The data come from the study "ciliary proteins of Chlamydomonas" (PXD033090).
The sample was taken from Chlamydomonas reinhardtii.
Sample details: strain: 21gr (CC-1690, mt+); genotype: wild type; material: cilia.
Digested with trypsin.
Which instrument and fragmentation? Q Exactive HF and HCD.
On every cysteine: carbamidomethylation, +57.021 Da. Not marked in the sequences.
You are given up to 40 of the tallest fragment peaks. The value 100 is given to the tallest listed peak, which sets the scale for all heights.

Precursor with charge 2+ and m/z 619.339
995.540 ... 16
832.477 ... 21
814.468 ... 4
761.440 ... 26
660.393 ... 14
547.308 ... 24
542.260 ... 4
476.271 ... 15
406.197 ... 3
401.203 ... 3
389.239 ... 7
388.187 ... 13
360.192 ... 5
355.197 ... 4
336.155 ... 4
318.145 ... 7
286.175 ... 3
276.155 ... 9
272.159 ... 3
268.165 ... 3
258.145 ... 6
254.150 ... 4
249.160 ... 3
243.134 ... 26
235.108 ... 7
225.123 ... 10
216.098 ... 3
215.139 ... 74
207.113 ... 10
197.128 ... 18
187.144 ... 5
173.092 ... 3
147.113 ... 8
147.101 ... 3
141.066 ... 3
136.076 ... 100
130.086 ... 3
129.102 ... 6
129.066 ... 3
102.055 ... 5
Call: ELYATIASLEK (prob. 99%)
PTMs: none
Monoisotopic mass: 1236.6602 Da
Matched intensity: 89%
Backbone bonds with an ion: 9 of 10
Protein: Uncharacterized protein (CHLRE_04g217914v5, A0A2K3DTF4)
Residues: 894-904
Precursor neutral mass: 1236.663 Da
Residues the ladder does not order: E1-L2
Peak identities:
  147.113 y1
  276.155 y2
  389.239 y3
  476.271 y4
  547.308 y5
  660.393 y6
  761.440 y7
  832.477 y8
  995.540 y9
  243.134 b2
  406.197 b3
  129.102 y1-H2O
  130.086 y1-NH3
  258.145 y2-H2O
  814.468 y8-H2O
  225.123 b2-H2O
  388.187 b3-H2O
  102.055 a1
  215.139 a2
  173.092 internal AT
  207.113 internal YA-CO
  235.108 internal YA
  254.150 internal IAS-H2O
  268.165 internal ATI-H2O
  272.159 internal IAS
  286.175 internal ATI
  318.145 internal YAT-H2O
  336.155 internal YAT
  401.203 internal ASLE
  136.076 immonium Y